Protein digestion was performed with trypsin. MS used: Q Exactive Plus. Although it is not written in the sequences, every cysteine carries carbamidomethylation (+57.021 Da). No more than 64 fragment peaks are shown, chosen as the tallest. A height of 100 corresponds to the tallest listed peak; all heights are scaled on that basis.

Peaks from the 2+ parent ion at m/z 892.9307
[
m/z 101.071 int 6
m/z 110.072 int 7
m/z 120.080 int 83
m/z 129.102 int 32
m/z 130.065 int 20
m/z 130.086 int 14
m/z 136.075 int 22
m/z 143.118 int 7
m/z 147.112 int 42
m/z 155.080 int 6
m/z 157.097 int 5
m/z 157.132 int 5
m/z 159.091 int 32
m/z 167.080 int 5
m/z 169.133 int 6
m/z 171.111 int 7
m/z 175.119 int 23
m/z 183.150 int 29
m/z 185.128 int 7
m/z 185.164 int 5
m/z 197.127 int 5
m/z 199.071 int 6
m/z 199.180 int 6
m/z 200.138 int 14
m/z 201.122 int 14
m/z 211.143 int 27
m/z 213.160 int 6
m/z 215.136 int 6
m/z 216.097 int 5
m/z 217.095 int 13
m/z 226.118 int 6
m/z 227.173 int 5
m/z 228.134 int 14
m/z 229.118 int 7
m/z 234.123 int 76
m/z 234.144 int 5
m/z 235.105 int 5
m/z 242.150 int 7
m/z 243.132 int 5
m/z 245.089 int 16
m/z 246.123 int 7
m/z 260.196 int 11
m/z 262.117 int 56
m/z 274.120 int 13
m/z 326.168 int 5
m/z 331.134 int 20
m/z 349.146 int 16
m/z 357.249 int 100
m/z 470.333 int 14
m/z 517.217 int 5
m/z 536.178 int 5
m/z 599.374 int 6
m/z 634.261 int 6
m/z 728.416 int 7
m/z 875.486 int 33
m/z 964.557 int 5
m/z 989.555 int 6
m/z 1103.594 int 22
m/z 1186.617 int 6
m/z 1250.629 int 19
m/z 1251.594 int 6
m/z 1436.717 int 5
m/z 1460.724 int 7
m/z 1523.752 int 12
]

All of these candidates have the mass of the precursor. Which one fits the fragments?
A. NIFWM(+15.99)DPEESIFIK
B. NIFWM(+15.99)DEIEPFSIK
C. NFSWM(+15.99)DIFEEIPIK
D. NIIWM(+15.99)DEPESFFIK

C. Totals of matched b and y ions: 3 for A, 3 for B, 13 for C and 3 for D.

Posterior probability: 0.99
Ions assigned:
mz,ion
147.112,y1
260.196,y2
357.249,y3
470.333,y4
599.374,y5
728.416,y6
875.486,y7
1103.594,y9
1250.629,y10
1436.717,y11
1523.752,y12
262.117,b2
349.146,b3
129.102,y1-18
130.086,y1-17
245.089,b2-17
517.217,b4-18
234.123,a2
183.150,IP-28 internal
201.122,DI-28 internal
211.143,IP internal
215.136,EI-28 internal
217.095,FS-18 internal
229.118,DI internal
235.105,FS internal
243.132,EI internal
246.123,SW-28 internal
274.120,SW internal
536.178,SWM(+15.99)D internal
120.080,imm F
159.091,imm W